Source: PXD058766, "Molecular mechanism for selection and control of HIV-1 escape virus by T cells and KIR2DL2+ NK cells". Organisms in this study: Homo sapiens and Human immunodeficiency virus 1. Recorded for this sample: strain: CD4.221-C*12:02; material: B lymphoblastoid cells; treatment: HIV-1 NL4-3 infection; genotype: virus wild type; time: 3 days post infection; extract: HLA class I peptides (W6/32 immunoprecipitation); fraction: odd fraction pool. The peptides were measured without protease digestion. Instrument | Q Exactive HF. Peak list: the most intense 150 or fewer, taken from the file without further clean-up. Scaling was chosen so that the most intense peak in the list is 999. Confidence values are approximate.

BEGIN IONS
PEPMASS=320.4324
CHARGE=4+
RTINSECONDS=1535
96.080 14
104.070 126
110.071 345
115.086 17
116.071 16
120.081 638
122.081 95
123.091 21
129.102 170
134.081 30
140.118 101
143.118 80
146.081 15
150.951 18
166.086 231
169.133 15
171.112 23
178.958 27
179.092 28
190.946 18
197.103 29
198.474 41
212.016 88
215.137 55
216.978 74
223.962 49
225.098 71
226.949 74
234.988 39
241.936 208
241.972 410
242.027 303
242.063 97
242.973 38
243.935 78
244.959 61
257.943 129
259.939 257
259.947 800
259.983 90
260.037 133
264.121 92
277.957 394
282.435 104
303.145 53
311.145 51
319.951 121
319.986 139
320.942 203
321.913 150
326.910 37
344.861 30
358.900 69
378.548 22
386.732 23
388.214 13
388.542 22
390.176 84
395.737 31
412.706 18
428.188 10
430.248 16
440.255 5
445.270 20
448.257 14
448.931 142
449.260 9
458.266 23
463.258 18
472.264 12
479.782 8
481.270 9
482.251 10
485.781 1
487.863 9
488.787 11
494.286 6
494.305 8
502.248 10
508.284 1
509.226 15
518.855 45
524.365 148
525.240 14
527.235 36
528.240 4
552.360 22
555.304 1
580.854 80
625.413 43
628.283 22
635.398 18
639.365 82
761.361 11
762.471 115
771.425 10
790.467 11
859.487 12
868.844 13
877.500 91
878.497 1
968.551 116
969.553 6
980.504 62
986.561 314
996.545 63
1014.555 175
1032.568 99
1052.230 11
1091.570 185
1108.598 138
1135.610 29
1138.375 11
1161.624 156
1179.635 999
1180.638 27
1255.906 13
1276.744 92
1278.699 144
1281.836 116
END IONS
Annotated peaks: 166.09: y1 +F, 303.15: y2 +H, 390.18: y3 +S, 980.50: y8, 1108.60: y9 +K, 1179.64: y10 +A, 171.11: b2 +VA, 445.27: b8(2+), 488.79: b9(2+) +S, 1091.57: y9-NH3, 1161.62: y10-H2O, 479.78: b9-H2O(2+), 143.12: a2, 1278.70: precursor, 110.07: imm H, 120.08: imm F, 1180.64: y10+i
Peptide candidates:
* VAKHPVTRSHF (0.98)
Chemical formula: C58H91N19O14
Calculated monoisotopic mass: 1277.6993 Da
Mass error: +0.9 ppm
Intensity explained: 30%
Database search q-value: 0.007
Precursor neutral mass: 1277.700 Da